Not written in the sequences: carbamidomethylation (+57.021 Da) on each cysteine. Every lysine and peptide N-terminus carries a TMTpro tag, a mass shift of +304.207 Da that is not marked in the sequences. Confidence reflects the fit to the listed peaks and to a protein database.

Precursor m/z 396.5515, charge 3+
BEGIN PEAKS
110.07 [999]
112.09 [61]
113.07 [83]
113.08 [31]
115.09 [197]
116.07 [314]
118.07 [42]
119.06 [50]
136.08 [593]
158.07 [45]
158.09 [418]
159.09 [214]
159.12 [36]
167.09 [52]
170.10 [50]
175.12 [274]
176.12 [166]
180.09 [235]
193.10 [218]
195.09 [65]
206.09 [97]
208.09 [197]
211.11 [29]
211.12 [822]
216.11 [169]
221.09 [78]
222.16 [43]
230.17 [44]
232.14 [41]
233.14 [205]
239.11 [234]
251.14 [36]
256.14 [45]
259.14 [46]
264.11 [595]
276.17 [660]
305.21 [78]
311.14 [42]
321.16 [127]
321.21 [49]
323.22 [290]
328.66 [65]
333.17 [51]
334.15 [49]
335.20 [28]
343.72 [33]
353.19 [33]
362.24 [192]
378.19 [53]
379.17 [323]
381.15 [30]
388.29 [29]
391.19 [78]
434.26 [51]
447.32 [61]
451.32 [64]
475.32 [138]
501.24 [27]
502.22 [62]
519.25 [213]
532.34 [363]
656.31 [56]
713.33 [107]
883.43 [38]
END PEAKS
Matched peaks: 110.07 immonium H, 276.17 y2, 158.09 y1-NH3, 532.34 b3, 175.12 y1, 519.25 y4, 362.24 b1, 475.32 b2, 713.33 y6, 391.19 y3, 305.21 intact tag, 328.66 y5(2+), 502.22 y4-NH3, 447.32 a2, 112.09 immonium R-NH3, 656.31 y5, 259.14 y2-NH3, 381.15 internal HQD, 335.20 b4(2+), 501.24 y4-H2O
Proposed sequence: GLGHQDTR
ID confidence: very strong, 99%
Calculated monoisotopic mass: 1186.6379 Da | Explained intensity: 39% | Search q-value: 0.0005 | Order not fixed by the main ion series: none

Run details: Organism: Homo sapiens. The proteins underwent trypsin digestion. Precursors were fragmented using HCD; instrument: Orbitrap Exploris 480.